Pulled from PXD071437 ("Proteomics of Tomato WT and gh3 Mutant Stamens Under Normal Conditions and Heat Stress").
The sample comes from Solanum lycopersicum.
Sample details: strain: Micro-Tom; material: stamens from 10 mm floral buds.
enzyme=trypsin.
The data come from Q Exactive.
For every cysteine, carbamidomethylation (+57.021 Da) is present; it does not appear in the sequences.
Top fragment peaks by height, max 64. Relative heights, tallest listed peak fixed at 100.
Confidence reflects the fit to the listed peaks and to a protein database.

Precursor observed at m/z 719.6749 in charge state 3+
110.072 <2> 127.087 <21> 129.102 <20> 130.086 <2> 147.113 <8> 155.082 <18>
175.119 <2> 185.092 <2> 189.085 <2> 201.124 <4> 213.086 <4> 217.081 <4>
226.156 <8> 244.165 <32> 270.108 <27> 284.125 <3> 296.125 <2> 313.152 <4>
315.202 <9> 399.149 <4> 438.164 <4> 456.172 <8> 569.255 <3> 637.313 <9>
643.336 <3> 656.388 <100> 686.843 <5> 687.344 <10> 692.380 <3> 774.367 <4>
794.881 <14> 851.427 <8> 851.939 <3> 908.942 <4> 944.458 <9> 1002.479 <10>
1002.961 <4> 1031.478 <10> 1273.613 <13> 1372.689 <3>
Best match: GPDADISEVGGKEQMEAQAPK - 99%
Modifications: none
Chemical formula: C89H145N25O35S
Precursor error: -1.2 ppm
Bonds covered: 12 of 20
Taxon: Solanum lycopersicum
Measured neutral mass: 2156.003 Da
Residues whose order the peaks leave open: G1-P2, S7-E8, G10-K12, E13-M15, E16-Q18
Fragment assignments: 244.165 = y2 | 270.108 = b3 | 127.087 = a2 | 129.102 = y1-H2O | 155.082 = b2 | 794.881 = y15 2+ | 1273.613 = y12 | 1031.478 = y9 | 315.202 = y3 | 637.313 = y12 2+ | 944.458 = y18 2+ | 456.172 = b5 | 147.113 = y1 | 851.427 = y16 2+ | 226.156 = y2-H2O | 686.843 = y13 2+ | 399.149 = PDAD internal | 201.124 = IS internal | 213.086 = PD internal | 908.942 = y17 2+ | 217.081 = SE internal | 438.164 = b5-H2O | 643.336 = y6 | 284.125 = PDA internal | 1372.689 = y13 | 569.255 = b6 | 185.092 = PD-CO internal | 189.085 = SE-CO internal | 130.086 = y1-NH3